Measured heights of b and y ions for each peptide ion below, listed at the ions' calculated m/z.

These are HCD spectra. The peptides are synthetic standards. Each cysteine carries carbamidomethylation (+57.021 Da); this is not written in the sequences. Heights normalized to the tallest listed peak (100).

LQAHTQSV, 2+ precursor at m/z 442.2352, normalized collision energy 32
m=118.086 h=91 y1
m=205.118 h=100 y2
m=242.150 h=47 b2
m=383.696 h=11 b7^2
m=434.225 h=19 y4
m=450.246 h=31 b4
m=551.294 h=41 b5
m=571.283 h=28 y5
m=642.321 h=50 y6
m=679.352 h=31 b6
m=766.384 h=25 b7
m=770.379 h=38 y7

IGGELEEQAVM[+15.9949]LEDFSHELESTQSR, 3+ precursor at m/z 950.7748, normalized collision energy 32
m=171.113 h=29 b2
m=175.119 h=19 y1
m=228.134 h=35 b3
m=262.151 h=13 y2
m=354.170 h=4 y6^2
m=357.177 h=100 b4
m=390.210 h=10 y3
m=470.261 h=11 b5
m=491.257 h=13 y4
m=543.762 h=16 y9^2
m=578.289 h=51 y5
m=587.278 h=10 y10^2
m=599.304 h=10 b6
m=660.813 h=9 y11^2
m=707.332 h=32 y6
m=718.326 h=14 y12^2
m=728.346 h=6 b7
m=782.847 h=13 y13^2
m=820.416 h=47 y7
m=839.387 h=22 y14^2
m=856.405 h=5 b8
m=912.907 h=26 y15^2
m=927.442 h=6 b9
m=949.458 h=40 y8
m=962.441 h=21 y16^2
m=997.960 h=25 y17^2
m=1026.510 h=4 b10
m=1061.989 h=12 y18^2
m=1086.517 h=39 y9
m=1126.510 h=13 y19^2
m=1173.546 h=38 b11
m=1191.032 h=10 y20^2
m=1247.574 h=5 y21^2
m=1320.618 h=21 y11
m=1369.116 h=2 y24^2
m=1435.645 h=19 y12
m=1564.687 h=14 y13
m=1677.768 h=9 y14
m=1824.807 h=4 y15

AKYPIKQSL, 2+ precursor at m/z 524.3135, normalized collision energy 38
m=132.102 h=17 y1
m=200.139 h=100 b2
m=219.134 h=11 y2
m=287.173 h=2 b5^2
m=343.216 h=16 y6^2
m=347.193 h=11 y3
m=363.203 h=74 b3
m=475.287 h=83 y4
m=573.340 h=3 b5
m=588.372 h=13 y5
m=685.424 h=73 y6
m=701.434 h=2 b6
m=848.488 h=33 y7